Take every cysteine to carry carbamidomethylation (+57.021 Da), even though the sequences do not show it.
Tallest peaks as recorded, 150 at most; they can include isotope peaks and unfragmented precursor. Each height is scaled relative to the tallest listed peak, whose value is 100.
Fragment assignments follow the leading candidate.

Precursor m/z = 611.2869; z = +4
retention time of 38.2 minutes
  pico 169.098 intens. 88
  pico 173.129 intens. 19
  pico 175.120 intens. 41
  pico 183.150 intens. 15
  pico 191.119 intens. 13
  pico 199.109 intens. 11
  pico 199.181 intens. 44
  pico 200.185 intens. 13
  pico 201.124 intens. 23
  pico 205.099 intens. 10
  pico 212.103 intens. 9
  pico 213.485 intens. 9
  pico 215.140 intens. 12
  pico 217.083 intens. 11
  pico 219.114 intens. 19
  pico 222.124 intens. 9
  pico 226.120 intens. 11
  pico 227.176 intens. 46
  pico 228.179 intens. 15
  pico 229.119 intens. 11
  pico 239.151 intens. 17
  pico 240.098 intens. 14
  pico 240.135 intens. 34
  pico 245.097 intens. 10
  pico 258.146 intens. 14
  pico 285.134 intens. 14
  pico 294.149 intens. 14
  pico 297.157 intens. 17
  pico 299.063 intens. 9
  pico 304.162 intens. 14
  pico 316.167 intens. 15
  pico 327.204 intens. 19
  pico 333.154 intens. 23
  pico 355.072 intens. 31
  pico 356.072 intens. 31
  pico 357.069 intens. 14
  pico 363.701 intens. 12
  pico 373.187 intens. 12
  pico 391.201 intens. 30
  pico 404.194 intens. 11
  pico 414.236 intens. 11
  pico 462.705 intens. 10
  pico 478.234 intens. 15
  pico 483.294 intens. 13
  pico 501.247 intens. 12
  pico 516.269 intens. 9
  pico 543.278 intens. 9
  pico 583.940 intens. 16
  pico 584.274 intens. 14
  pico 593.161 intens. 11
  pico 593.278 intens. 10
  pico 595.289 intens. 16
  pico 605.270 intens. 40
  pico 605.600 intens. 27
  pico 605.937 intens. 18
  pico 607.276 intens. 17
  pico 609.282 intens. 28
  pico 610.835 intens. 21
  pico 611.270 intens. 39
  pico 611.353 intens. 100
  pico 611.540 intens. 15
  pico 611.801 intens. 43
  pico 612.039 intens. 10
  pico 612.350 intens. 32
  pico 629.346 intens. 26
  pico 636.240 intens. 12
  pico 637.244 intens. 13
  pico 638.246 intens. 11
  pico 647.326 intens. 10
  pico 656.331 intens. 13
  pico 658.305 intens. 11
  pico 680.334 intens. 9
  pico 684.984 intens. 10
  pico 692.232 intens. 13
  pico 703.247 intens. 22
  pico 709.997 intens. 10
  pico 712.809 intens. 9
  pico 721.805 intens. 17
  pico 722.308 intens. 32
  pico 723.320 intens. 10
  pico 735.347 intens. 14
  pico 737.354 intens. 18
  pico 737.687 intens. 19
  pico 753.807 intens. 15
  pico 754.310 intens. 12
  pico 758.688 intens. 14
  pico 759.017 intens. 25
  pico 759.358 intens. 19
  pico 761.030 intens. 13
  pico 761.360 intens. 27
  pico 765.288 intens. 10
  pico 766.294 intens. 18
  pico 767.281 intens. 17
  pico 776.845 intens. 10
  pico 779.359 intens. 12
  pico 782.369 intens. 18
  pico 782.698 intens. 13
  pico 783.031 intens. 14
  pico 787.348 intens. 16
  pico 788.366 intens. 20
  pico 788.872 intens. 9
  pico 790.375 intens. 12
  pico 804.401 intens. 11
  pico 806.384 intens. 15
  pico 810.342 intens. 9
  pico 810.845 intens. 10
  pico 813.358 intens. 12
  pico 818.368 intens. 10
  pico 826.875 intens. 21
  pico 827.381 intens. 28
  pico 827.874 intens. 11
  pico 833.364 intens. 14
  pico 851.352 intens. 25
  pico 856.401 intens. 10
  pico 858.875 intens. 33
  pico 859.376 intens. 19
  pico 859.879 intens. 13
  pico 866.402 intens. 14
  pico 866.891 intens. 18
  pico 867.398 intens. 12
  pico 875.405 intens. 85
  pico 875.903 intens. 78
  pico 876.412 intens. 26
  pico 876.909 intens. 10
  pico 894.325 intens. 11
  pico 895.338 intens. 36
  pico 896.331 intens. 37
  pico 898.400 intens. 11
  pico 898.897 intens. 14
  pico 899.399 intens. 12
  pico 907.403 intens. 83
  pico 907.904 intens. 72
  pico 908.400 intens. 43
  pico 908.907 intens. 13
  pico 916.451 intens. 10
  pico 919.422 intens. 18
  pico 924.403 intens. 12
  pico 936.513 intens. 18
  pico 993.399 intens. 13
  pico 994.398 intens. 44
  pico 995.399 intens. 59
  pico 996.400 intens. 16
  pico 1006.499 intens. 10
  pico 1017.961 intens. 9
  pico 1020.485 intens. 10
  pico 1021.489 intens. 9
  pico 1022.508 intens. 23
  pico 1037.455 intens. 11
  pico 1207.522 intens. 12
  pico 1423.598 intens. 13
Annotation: [(294.149, "y2 +M[+15.9949]K"), (391.201, "y3 +P"), (478.234, "y4 +S"), (607.276, "y5 +E"), (722.308, "y6 +D"), (851.352, "y7 +E"), (753.807, "y13++"), (810.342, "y14++ +L"), (858.875, "y15++ +P"), (907.403, "y16++ +P"), (605.270, "y16+++"), (758.688, "y20+++"), (782.369, "y21+++ +A"), (169.098, "b2 +PA"), (316.167, "b3 +F"), (373.187, "b4 +G"), (501.247, "b5 +Q"), (629.346, "b6 +K"), (363.701, "b7++ +P"), (327.204, "y3-CH4SO"), (414.236, "y4-CH4SO"), (543.278, "y5-CH4SO"), (658.305, "y6-CH4SO"), (787.348, "y7-CH4SO"), (924.403, "y8-CH4SO"), (721.805, "y13-CH4SO++"), (826.875, "y15-CH4SO++"), (875.405, "y16-CH4SO++"), (898.400, "y16-H2O++"), (898.897, "y16-NH3++"), (1017.961, "b19-NH3++"), (595.289, "precursor-CH4SO++++"), (333.154, "int. FGQ"), (404.194, "int. AFGQ"), (605.600, "y16+++ 13C"), (605.937, "y16+++ 13C2"), (754.310, "y13++ 13C"), (759.017, "y20+++ 13C"), (759.358, "y20+++ 13C2"), (782.698, "y21+++ 13C"), (783.031, "y21+++ 13C2"), (810.845, "y14++ 13C"), (827.381, "y15-CH4SO++ 13C"), (859.376, "y15++ 13C"), (859.879, "y15++ 13C2"), (875.903, "y16-CH4SO++ 13C"), (876.412, "y16-CH4SO++ 13C2"), (876.909, "y16-CH4SO++ 13C3"), (899.399, "y16-NH3++ 13C"), (907.904, "y16++ 13C"), (908.400, "y16++ 13C2"), (908.907, "y16++ 13C3")]
Peptide: PAFGQKPPLSTENSHEDESPM[+15.9949]K [0.99]
Formula: C104H160N28O38S | Monoisotopic mass: 2441.1169 Da | Mass error: +0.7 ppm | Explained intensity: 42% | Bond coverage: 15 of 21 | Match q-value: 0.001 | Protein: FYN-binding protein 1 (FYB1, O15117) | Organism: Homo sapiens | Order taken from the database: S10-H15, M21-K22

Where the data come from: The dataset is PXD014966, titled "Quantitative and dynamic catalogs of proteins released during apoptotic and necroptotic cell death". Sampled organism(s): Homo sapiens. Conditions of this sample: time: 7 h; method: label-free. Protease used: trypsin. Acquired with HCD fragmentation.